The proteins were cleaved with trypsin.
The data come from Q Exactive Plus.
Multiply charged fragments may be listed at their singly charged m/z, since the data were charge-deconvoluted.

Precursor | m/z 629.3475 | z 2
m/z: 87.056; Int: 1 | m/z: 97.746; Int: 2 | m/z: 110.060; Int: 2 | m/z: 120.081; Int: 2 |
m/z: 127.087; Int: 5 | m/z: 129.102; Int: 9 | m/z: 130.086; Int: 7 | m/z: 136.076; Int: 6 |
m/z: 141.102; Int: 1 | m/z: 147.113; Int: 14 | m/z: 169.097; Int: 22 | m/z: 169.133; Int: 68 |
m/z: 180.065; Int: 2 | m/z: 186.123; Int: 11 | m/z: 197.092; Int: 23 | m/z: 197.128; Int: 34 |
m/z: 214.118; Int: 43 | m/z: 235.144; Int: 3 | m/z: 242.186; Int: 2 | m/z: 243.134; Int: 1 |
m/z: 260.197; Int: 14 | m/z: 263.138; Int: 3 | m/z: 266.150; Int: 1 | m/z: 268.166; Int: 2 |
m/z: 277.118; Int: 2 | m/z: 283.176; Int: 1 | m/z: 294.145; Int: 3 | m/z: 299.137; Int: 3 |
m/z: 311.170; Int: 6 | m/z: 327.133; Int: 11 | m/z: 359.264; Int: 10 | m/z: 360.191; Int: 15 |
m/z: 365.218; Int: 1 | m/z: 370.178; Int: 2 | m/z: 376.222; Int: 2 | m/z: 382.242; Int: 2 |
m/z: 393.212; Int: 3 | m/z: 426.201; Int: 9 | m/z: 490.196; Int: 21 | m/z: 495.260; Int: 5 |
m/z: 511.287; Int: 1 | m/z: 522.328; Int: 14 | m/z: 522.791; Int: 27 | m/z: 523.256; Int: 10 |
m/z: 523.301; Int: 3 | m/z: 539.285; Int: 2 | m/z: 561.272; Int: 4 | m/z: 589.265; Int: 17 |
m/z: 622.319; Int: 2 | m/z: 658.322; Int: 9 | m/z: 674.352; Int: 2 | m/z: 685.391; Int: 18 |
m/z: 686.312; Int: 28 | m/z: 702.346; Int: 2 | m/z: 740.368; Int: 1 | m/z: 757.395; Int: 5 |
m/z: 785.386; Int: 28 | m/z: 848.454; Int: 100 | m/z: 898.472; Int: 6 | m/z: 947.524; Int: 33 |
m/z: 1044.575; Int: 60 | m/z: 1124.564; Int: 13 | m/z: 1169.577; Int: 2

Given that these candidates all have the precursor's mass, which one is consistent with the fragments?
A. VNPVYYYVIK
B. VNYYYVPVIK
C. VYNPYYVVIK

The peptide is VNPVYYYVIK (A). b and y ions matched to peaks: 11 for A, 6 for B and 4 for C.

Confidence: 0.99
Fragment annotation: {"imm. N": 87.056, "y1-H2O": 129.102, "y1-NH3": 130.086, "imm. Y": 136.076, "y1": 147.113, "int. PV-CO": 169.133, "a2": 186.123, "b2-NH3": 197.092, "int. PV": 197.128, "b2": 214.118, "int. VY-CO": 235.144, "y2-H2O": 242.186, "y2": 260.197, "int. VY": 263.138, "a3": 283.176, "b3-NH3": 294.145, "int. YY-CO": 299.137, "b3": 311.170, "int. YY": 327.133, "y3": 359.264, "int. PVY": 360.191, "int. YVI": 376.222, "b4-NH3": 393.212, "int. VYY": 426.201, "int. YYY": 490.196, "y4": 522.328, "y8 2+": 522.791, "int. PVYY": 523.256, "int. YYVI": 539.285, "int. VYYY": 589.265, "y5": 685.391, "int. PVYYYV": 785.386, "y6": 848.454, "y7": 947.524, "y8": 1044.575}